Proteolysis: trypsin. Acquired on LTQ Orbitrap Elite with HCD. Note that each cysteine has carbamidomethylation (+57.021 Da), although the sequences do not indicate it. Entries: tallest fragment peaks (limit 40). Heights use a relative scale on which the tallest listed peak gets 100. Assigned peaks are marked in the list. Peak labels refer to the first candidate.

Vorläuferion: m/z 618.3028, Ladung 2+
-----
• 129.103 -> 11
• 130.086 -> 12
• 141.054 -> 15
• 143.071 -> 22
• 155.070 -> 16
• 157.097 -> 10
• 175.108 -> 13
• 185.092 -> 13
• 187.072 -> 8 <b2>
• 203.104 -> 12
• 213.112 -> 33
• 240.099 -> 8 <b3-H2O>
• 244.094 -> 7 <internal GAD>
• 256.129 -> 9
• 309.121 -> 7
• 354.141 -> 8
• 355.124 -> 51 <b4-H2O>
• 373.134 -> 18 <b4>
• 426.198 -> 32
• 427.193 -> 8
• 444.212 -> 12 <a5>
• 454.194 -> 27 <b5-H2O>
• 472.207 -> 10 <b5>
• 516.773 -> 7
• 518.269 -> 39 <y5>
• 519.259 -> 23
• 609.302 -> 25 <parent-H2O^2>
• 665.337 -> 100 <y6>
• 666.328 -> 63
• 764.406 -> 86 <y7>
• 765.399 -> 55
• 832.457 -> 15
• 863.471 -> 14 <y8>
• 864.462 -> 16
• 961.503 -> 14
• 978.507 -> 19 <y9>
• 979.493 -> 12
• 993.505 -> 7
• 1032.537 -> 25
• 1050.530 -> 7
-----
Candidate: Q(deam)GADVVFGSAQR
Probability: 98%
Chemical formula: C52H82N16O19
Precursor mass error: -2.6 ppm
Explained intensity: 48%
Backbone bonds with an ion: 6 of 11
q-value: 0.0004
Residues whose order the peaks leave open: Q1-G2, G8-R12